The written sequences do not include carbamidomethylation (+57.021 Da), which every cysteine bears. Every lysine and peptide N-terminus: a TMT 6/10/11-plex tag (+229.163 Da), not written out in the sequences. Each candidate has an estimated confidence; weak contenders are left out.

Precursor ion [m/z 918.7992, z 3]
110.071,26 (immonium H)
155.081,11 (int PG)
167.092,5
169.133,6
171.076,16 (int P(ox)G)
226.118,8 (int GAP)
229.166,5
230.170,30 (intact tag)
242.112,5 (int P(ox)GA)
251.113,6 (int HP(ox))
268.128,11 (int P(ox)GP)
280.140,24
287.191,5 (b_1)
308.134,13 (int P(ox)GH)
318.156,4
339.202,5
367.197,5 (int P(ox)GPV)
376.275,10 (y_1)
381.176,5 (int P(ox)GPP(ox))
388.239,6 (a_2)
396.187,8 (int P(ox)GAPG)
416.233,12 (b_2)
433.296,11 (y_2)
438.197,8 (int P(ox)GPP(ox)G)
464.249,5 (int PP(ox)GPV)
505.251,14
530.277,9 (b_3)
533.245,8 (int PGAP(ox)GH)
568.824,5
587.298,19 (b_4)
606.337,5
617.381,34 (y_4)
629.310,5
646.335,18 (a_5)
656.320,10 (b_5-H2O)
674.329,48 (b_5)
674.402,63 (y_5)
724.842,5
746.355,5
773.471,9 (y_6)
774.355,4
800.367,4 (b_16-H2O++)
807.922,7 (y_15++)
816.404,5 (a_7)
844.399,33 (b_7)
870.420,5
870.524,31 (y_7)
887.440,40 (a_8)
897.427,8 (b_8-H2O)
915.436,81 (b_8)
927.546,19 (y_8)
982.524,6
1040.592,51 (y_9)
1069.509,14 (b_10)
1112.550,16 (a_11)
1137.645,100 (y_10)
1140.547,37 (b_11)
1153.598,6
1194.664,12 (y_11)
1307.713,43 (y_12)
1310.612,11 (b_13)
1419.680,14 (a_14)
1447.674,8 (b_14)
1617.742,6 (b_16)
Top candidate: GENGSP(ox)GAPGAP(ox)GHP(ox)GPP(ox)GPVGPSGK, probability 75%; or something unlisted, probability 25%
Precursor neutral mass: 2753.376 Da

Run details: Origin (species): Mus musculus. Experimental condition: strain: C57BL/6J; genotype: wild type. Peptides were produced with trypsin as the protease. Run on Orbitrap Fusion Lumos.